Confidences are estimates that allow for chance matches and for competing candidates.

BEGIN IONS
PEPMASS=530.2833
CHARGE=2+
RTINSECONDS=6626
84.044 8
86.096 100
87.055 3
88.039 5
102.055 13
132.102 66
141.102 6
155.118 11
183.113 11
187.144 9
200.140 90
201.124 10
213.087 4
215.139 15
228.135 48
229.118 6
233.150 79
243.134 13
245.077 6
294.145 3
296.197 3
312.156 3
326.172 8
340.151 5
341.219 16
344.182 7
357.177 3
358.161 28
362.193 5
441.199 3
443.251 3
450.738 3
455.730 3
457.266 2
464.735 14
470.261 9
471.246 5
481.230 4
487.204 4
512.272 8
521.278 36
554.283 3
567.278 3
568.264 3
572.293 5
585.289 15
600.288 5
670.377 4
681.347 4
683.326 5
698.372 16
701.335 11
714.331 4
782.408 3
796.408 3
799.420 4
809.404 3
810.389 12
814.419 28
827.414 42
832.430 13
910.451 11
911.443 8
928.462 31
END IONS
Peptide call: NILEDLETL
Chance of being right: 99%
Modifications: none
Formula: C46H78N10O18
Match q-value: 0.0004
Source protein: Coatomer subunit delta (ARCN1, P48444)
Protein positions: 75-83
Protein's organism: Homo sapiens
Neutral mass: 1058.552 Da
Fragment annotation: imm. E-H2O at 84.044, imm. L/I at 86.096, a1 at 87.055, imm. D at 88.039, imm. E at 102.055, y1 at 132.102, a2 at 200.140, int DL-CO at 201.124, y2-H2O at 215.139, b2 at 228.135, int DL at 229.118, y2 at 233.150, int LE at 243.134, int ED at 245.077, int LED-H2O at 340.151, b3 at 341.219, y3-H2O at 344.182, int LED at 358.161, y3 at 362.193, y4-H2O at 457.266, b4 at 470.261, int ILED at 471.246, int EDLE at 487.204, precursor-H2O^2 at 521.278, b5-H2O at 567.278, b5-NH3 at 568.264, y5-H2O at 572.293, b5 at 585.289, a6 at 670.377, b6-NH3 at 681.347, b6 at 698.372, y6-H2O at 701.335, a7 at 799.420, b7-H2O at 809.404, b7-NH3 at 810.389, y7-H2O at 814.419, b7 at 827.414, y7 at 832.430, b8-H2O at 910.451, b8-NH3 at 911.443, b8 at 928.462

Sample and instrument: The sample originates from Homo sapiens. The study characterises the HLA class I immunopeptidome of an Ewing sarcoma cell line expressing HLA-A*02:01 to find presented epitopes of the tumour-associated antigen LOXHD1. Cells were analysed before and after interferon gamma exposure, and the eluted peptides were fractionated into pools before LC-MS. Recorded for this sample: run type: fraction series; strain: SK-N-MC expressing HLA-A*02:01; material: cells; health: Ewing sarcoma; treatment: interferon gamma; dose: 100 IU/mL; time: 24 h; extract: HLA class I peptides (bb7.2 immunoprecipitation); fraction: 6. Note that the peptides were measured with no protease digestion. The spectra come from Orbitrap Fusion, and fragmentation was by HCD.